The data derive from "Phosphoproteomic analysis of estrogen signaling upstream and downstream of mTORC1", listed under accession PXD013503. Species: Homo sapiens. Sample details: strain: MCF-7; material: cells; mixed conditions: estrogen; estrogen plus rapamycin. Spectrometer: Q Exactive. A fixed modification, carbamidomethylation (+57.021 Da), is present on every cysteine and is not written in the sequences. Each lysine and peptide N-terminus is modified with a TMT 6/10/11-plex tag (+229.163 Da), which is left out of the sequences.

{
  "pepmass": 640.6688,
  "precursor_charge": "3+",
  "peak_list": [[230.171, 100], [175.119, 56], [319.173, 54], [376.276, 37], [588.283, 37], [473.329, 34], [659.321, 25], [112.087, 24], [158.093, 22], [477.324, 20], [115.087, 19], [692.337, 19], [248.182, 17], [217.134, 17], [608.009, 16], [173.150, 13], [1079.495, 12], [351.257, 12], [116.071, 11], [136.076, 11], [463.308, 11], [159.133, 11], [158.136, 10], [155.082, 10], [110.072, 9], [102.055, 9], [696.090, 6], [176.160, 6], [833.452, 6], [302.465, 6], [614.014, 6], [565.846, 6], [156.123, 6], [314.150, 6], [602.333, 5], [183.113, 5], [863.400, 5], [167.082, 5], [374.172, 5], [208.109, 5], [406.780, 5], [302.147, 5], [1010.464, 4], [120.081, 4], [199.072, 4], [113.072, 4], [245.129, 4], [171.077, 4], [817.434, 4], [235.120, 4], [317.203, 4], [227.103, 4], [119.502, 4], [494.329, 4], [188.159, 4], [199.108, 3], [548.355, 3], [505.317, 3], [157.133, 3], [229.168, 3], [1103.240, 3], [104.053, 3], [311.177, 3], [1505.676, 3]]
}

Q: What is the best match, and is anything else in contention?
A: KRS[Phospho]FGNPFEGSR (prob. 99%)

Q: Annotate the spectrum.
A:
- 230.17: intact tag
- 175.12: y1
- 319.17: y3
- 112.09: imm(R-NH3)
- 158.09: y1-NH3
- 692.34: y6
- 608.01: prec-H3PO4(3+)
- 1079.50: y10-H3PO4
- 102.06: imm(E)
- 565.85: b6-H3PO4(2+)
- 863.40: y8
- 374.17: internal PFE
- 406.78: b3-H3PO4(2+)
- 302.15: y3-NH3
- 1010.46: y9
- 120.08: imm(F)

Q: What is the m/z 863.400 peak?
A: It is y8 at m/z 863.400: the last 8 residues (GNPFEGSR), charge 1+.

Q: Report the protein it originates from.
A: Calcium/calmodulin-dependent protein kinase kinase 2 (CAMKK2, Q96RR4), residues 493 to 504.

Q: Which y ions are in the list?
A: y1, y3, y6, y8 and y9.